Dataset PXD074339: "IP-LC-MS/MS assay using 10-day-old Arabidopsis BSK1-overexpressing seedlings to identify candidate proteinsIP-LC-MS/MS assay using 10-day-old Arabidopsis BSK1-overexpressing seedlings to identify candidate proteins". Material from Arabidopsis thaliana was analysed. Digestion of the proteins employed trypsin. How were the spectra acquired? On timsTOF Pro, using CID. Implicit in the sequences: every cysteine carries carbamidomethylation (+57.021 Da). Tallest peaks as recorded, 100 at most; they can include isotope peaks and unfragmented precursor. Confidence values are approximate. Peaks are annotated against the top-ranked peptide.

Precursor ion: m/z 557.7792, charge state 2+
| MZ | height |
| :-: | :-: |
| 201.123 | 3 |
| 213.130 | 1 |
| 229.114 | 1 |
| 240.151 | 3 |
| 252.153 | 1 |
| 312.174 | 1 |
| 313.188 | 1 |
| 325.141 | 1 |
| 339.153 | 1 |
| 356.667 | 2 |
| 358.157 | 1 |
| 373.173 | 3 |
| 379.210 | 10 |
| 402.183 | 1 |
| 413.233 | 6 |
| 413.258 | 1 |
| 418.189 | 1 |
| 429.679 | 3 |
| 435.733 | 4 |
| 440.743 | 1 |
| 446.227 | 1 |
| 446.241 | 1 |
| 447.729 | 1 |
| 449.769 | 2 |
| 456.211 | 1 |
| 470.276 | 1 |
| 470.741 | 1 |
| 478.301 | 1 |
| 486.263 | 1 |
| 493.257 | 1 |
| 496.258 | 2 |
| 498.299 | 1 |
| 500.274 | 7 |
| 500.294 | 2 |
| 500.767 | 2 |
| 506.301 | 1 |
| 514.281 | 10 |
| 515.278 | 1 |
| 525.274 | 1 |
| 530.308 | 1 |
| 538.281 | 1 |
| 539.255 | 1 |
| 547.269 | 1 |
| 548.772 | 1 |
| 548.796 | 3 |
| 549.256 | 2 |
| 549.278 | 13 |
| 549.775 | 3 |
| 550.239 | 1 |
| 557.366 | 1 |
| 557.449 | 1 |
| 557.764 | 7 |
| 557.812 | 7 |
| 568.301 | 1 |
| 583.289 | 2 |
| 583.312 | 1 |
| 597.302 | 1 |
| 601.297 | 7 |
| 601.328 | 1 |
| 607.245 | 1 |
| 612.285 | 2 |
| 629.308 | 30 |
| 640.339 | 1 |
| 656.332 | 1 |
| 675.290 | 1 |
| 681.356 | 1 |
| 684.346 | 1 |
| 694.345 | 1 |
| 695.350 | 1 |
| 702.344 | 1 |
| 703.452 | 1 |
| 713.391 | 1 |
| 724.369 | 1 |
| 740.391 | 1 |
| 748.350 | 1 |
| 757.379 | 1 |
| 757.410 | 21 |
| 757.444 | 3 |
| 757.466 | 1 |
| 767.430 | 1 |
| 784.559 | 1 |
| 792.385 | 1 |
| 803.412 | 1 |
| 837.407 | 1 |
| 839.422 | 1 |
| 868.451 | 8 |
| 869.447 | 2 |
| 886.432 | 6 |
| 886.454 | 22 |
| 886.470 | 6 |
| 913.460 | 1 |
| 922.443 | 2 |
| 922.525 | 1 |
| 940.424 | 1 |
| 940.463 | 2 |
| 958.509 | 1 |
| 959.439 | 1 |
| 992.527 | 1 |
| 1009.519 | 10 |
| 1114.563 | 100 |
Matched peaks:
312.174 y2 +HR
413.233 y3 +T
514.281 y4 +T
629.308 y5 +D
757.410 y6 +K
379.210 y6(2+)
886.432 y7 +E
500.274 y8(2+) +L
358.157 b3 +DLE
486.263 b4 +K
601.297 b5 +D
702.344 b6 +T
940.463 b8 +TH
496.258 y4-18
612.285 y5-17
740.391 y6-17
868.451 y7-18
583.289 b5-18
922.443 b8-18
201.123 a2
548.772 parent-18(2+)
549.256 parent-17(2+)
1114.563 parent
446.227 internal-KDTT
869.447 y7-18 13C
Candidate: DLEKDTTHR (very high)
Modifications: none
Monoisotopic mass: 1113.5415 Da
Share of listed intensity explained: 61%
Backbone bonds with an ion: 8 of 8
Precursor neutral mass: 1113.544 Da
Residues the ladder does not order: none